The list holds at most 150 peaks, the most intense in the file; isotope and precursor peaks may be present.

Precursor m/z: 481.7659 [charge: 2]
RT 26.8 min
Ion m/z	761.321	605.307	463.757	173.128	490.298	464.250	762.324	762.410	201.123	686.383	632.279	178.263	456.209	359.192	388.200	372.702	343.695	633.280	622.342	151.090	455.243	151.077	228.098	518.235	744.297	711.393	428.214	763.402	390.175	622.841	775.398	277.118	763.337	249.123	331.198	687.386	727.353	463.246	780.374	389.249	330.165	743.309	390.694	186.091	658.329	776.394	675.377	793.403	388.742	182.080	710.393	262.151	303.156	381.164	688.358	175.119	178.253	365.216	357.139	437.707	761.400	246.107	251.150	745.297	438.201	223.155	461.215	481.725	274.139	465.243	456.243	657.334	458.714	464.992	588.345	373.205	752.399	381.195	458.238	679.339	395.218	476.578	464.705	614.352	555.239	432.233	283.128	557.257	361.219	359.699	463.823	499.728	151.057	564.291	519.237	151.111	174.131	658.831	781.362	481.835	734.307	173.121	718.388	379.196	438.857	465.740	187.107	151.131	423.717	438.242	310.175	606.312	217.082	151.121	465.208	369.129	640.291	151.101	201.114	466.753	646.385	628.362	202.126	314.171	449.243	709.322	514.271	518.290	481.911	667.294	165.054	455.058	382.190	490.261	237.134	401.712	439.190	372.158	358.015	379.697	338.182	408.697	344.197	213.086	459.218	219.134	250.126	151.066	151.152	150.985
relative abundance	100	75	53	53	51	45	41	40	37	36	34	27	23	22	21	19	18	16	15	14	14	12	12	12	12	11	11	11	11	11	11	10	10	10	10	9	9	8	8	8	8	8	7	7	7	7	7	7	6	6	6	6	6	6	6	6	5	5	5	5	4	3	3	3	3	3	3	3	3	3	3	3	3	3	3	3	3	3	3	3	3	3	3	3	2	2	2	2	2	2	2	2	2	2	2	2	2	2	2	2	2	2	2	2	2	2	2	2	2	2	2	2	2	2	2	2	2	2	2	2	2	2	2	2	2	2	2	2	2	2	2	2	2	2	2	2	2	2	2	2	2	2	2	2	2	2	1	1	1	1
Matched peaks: 173.13 a2+ | 174.13 a2+ 13C | 175.12 y1+ | 201.12 b2+ | 202.13 b2+ 13C | 262.15 y2+ | 361.22 y3+ | 372.70 y7-H2O++ | 373.21 y7-H2O++ 13C | 423.72 y8-NH3++ | 432.23 y8++ | 458.24 y4-NH3+ | 588.35 y5+ | 675.38 y6+ | 762.41 y7+
First choice: VTSSINVSR
Probability correct: 99%
Chemical formula: C39H71N13O15
Mass error: -2.1 ppm
Share of listed intensity explained: 14%
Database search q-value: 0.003
Neutral mass: 961.517 Da

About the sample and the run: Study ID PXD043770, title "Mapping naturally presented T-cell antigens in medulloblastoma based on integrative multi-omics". Sample organism: Homo sapiens. Recorded for this sample: material: brain tumor tissue; clinical group: medulloblastoma; extract: HLA class I immunoprecipitation (W6/32). Was there a digestion step? No, the peptides were measured without protease treatment. The instrument in this experiment was Orbitrap Fusion Lumos; ions were fragmented by CID.